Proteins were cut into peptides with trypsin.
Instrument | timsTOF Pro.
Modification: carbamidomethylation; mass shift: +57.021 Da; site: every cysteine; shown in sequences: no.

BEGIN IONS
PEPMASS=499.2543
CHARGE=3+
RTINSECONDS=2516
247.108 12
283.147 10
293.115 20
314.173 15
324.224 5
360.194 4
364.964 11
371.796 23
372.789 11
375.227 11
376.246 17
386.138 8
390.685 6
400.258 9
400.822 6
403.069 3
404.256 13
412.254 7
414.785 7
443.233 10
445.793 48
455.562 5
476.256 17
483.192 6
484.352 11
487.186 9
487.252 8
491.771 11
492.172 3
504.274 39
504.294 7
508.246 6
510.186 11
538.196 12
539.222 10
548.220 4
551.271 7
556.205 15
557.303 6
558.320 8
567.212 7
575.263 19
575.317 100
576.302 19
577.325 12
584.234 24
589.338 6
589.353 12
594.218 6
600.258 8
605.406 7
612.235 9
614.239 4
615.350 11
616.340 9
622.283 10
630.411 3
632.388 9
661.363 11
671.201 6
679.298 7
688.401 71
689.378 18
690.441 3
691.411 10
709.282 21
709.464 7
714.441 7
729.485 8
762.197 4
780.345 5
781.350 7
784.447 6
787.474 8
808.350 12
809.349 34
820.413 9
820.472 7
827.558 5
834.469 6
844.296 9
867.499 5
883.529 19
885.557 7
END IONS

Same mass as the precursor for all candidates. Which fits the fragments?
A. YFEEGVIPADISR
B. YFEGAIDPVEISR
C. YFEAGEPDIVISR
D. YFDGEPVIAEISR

Option D, YFDGEPVIAEISR. How many b and y ions match? 0 for A, 1 for B, 0 for C and 8 for D.

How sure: 99%
Identified fragments:
- 283.147: a2+
- 314.173: int(IAE)
- 483.192: b4+
- 487.252: y4-NH3+
- 504.274: y4+
- 557.303: y5-H2O+
- 575.317: y5+
- 584.234: a5+
- 594.218: b5-H2O+
- 612.235: b5+
- 688.401: y6+
- 709.282: b6+
- 787.474: y7+
- 808.350: b7+
- 867.499: y8-NH3+